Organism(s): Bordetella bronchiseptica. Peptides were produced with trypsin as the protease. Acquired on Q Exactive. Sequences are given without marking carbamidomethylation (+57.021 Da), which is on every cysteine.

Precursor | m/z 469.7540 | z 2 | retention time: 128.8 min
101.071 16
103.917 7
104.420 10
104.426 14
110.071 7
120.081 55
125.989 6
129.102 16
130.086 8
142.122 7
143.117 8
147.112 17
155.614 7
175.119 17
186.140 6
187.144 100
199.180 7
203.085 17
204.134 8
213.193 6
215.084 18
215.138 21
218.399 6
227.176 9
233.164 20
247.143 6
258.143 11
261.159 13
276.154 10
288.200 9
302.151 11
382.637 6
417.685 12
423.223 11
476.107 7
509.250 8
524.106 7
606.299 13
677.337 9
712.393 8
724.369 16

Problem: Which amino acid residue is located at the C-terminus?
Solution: Lysine (K).

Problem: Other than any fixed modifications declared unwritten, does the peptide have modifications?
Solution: No, none to report.

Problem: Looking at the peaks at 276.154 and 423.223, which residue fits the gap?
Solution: A difference of 147.069 is observed; it matches phenylalanine (F), residue mass 147.068.

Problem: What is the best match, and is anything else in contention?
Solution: TLAMVFEK
Estimated confidence: 0.99

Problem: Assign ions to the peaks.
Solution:
| m/z | ion |
|---|---|
| 187.14 | a2 |
| 120.08 | immonium F |
| 215.14 | b2 |
| 147.11 | y1 |
| 203.09 | AM internal |
| 724.37 | y6 |
| 129.10 | y1-H2O |
| 258.14 | y2-H2O |
| 423.22 | y3 |
| 302.15 | AMV internal |
| 276.15 | y2 |
| 130.09 | y1-NH3 |
| 247.14 | VF internal |

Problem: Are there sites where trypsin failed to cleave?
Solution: There are none.

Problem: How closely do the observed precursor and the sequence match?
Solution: Calculated m/z: 469.7544; error: -0.9 ppm.

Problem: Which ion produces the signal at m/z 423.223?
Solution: The ion observed at m/z 423.223 is y3. It represents the last 3 residues (FEK), charge 1+.